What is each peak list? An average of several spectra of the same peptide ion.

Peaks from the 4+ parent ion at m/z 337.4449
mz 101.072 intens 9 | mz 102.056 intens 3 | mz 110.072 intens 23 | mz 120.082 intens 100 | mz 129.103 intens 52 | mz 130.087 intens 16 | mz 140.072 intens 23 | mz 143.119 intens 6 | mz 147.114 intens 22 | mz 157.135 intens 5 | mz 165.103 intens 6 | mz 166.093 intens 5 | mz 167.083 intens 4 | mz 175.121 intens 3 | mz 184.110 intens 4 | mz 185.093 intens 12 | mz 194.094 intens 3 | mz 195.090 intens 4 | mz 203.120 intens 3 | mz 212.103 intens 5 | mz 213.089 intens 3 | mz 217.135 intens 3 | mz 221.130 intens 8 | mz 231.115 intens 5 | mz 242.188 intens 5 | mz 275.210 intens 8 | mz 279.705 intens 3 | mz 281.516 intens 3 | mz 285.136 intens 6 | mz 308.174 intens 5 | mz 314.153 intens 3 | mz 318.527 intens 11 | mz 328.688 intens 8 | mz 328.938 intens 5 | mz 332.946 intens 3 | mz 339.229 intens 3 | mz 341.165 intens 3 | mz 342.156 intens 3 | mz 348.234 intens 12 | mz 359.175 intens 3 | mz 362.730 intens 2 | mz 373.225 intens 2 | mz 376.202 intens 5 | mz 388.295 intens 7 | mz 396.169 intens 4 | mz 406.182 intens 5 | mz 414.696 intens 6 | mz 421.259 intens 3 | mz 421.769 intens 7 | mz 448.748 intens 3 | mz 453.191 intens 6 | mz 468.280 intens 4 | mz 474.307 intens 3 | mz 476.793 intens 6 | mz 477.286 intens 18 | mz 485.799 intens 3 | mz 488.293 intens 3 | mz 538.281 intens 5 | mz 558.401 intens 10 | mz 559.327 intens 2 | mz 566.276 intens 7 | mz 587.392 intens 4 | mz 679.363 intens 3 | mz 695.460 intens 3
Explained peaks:
- y1 +K, 147.114
- y2 +K, 275.210
- y3 +L, 388.295
- y5 +GI, 558.401
- y5^2+, 279.705
- y6 +H, 695.460
- y6^2+, 348.234
- y7^2+ +F, 421.769
- y7^3+, 281.516
- y8^2+ +Q, 485.799
- y9^3+ +F, 373.225
- y1-18, 129.103
- y1-17, 130.087
- y8-17^2+, 477.286
- b2-18, 212.103
- b2-17, 213.089
- b3-18, 359.175
- b7-18^2+, 414.696
- a1, 101.072
- precursor-18^4+, 332.946
- int. HG, 195.090
- int. LK, 242.188
- int. FH, 285.136
- int. HGI, 308.174
- int. FHG, 342.156
- int. HGIL, 421.259
- imm. H, 110.072
- imm. F, 120.082
Candidate: QTFQFHGILKK
Confidence in the match: very strong
Modifications: none; Molecular formula: C64H99N17O15; Monoisotopic mass: 1345.7507 Da; Cleavages seen: 8 of 10; From protein: Sulfite reductase [NADPH] hemoprotein beta-component (cysI, P17846); Species: Escherichia coli

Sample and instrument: This one is from Escherichia coli. Ions fragmented via HCD.